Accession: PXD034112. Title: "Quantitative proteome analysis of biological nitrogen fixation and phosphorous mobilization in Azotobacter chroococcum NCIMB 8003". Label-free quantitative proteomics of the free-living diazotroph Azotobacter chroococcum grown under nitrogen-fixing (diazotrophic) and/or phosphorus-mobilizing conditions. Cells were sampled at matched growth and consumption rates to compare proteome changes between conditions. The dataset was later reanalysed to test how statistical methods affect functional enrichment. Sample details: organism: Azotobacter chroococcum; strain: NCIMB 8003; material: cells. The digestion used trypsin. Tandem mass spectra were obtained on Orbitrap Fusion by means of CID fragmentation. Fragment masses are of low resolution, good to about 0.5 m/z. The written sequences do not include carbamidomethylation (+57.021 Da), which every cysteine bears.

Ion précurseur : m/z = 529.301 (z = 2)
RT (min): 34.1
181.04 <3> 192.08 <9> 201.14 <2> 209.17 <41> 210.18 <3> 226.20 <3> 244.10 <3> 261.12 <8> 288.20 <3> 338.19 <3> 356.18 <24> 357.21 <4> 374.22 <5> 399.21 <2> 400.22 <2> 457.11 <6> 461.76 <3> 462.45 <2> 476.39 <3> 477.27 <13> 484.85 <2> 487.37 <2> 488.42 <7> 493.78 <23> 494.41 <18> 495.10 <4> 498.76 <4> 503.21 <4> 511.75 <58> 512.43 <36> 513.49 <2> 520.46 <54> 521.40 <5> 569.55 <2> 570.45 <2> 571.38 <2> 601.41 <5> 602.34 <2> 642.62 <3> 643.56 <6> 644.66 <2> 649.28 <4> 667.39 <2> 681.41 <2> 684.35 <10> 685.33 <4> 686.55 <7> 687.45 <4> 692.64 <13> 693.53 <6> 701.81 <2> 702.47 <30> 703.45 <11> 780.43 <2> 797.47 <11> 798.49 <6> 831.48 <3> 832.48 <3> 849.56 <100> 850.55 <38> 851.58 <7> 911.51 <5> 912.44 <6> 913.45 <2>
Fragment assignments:
mz,ion
261.12,y2 +NK
374.22,y3 +L
487.37,y4 +I
601.41,y5 +N
702.47,y6 +T
849.56,y7 +F
493.78,y8++ +H
209.17,b2 +AH
356.18,b3 +F
571.38,b5 +TN
684.35,b6 +I
797.47,b7 +L
911.51,b8 +N
831.48,y7-H2O
192.08,b2-NH3
338.19,b3-H2O
780.43,b7-NH3
181.04,a2
520.46,precursor-H2O++
602.34,y5 isotope
703.45,y6 isotope
798.49,b7 isotope
850.55,y7 isotope
Sequence: AHFTNILNK
Certainty: 99%
Not ruled out: none in contention
PTMs: none; Molecular formula: C48H76N14O13; Calculated monoisotopic mass: 1056.5716 Da; Explained intensity: 60%; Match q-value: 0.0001; Precursor neutral mass: 1056.587 Da; Stretches of unproven order: none